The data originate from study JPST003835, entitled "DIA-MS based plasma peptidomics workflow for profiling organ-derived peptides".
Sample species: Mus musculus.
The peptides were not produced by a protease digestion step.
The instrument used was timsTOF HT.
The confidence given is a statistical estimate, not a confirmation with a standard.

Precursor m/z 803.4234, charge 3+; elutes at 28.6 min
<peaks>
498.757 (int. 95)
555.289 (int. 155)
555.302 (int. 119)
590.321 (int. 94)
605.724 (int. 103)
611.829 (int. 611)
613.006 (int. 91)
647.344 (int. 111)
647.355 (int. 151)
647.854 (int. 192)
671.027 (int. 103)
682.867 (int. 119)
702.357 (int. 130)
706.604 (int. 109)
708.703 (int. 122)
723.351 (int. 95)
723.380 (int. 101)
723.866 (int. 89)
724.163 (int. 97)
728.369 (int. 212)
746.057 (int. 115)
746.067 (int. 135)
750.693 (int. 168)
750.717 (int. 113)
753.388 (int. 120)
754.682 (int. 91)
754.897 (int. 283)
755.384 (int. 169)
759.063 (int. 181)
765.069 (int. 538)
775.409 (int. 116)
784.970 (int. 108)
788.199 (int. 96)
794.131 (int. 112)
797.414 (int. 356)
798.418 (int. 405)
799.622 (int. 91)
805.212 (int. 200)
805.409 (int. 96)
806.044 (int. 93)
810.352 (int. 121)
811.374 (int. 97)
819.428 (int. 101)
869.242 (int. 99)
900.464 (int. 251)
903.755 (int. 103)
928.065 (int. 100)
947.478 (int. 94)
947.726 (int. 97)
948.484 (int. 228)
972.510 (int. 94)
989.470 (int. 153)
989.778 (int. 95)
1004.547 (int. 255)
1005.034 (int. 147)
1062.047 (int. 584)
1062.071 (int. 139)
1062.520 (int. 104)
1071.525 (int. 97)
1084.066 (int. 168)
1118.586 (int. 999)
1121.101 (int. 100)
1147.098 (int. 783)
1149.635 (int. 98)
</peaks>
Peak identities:
- y8, 900.464
- b10^2, 555.289
- b11^2, 611.829
- b12^2, 647.344
- b14^2, 754.897
- b15^2, 819.428
- b19^2, 1062.047
- b20^2, 1118.586
- b21^2, 1147.098
- y18-NH3^2, 948.484
- b6-NH3, 723.351
- prec-H2O^3, 797.414
Likeliest peptide: NKPREDGAQLLASQEKELDLGP (0.90)
Mods: none
Monoisotopic mass: 2407.2343 Da
Error: +5.8 ppm
Explained intensity: 39%
Backbone bonds with an ion: 8 of 21
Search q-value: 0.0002
Protein match: Large ribosomal subunit protein mL65 (Mrps30, Q9D0G0)
Position in protein: 421-442
Measured neutral mass: 2407.248 Da
Stretches of unproven order: N1-L10, S13-Q14, K16-D19